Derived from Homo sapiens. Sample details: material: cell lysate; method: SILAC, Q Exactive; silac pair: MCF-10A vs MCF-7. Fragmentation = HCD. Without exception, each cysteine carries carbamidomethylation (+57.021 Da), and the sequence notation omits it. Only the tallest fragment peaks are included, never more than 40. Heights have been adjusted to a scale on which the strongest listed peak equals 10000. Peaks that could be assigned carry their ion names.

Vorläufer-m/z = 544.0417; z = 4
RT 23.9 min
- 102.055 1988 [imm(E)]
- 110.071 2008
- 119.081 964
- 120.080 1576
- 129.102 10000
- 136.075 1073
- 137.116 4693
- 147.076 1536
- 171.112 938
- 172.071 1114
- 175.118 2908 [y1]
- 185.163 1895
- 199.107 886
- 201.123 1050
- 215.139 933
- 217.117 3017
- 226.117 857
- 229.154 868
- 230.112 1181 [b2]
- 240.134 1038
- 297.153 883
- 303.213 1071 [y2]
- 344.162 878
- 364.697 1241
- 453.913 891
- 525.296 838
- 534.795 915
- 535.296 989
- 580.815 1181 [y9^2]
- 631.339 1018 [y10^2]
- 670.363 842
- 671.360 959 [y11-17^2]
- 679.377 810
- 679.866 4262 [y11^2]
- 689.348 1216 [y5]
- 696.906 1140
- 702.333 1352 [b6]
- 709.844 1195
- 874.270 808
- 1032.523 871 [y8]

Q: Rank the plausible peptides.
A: TQEKNTLPTKETIEQEKR
Confidence in the match: almost certain

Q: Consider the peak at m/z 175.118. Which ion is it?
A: You are looking at y1 at m/z 175.118, which corresponds to the last residue (R), charge 1+.

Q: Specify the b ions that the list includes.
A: b2 and b6.

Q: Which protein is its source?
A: Thymosin beta-10 (TMSB10, P63313), residues 23 to 40.